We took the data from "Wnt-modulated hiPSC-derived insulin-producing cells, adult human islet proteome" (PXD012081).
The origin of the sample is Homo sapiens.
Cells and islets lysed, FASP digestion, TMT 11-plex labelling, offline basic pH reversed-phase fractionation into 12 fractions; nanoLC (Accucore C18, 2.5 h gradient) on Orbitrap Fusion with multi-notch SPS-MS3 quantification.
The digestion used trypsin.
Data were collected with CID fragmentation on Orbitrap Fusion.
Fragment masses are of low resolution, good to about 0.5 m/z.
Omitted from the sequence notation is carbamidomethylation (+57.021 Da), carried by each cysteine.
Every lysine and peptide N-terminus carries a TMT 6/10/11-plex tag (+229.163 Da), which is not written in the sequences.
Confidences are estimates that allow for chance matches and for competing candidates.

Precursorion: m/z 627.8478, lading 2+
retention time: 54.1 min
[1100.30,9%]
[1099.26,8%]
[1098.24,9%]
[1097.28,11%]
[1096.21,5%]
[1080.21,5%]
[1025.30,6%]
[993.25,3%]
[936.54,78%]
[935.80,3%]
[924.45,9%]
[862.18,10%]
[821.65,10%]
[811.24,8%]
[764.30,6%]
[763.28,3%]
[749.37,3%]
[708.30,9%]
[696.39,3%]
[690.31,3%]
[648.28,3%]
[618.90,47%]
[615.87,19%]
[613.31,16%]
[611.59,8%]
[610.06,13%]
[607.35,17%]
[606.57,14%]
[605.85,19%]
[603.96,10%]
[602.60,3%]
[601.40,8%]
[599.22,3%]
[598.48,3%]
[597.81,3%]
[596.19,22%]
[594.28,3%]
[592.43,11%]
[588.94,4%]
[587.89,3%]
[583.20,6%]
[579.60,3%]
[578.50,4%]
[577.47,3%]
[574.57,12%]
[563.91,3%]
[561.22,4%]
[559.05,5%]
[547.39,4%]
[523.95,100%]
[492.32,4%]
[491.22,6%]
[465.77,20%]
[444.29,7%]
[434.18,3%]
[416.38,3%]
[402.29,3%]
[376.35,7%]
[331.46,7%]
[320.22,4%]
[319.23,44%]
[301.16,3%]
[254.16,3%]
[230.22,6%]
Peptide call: TIYTIDGSR
Conf.: near certain
Modified residues: only the fixed ones
Chemical formula: C52[13C]4H92N13[15N]O18
Bond coverage: 6 of 8
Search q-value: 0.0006
Precursor neutral mass: 1253.681 Da
Residues the ladder does not order: G7-R9
Assignments: y3-H2O = 301.16 | y3 = 319.23 | y4 = 434.18 | b2 = 444.29 | y5 = 547.39 | b3 = 607.35 | parent-H2O^2+ = 618.90 | y6 = 648.28 | b4-H2O = 690.31 | b4 = 708.30 | y7 = 811.24 | b5 = 821.65 | y8 = 924.45 | b6 = 936.54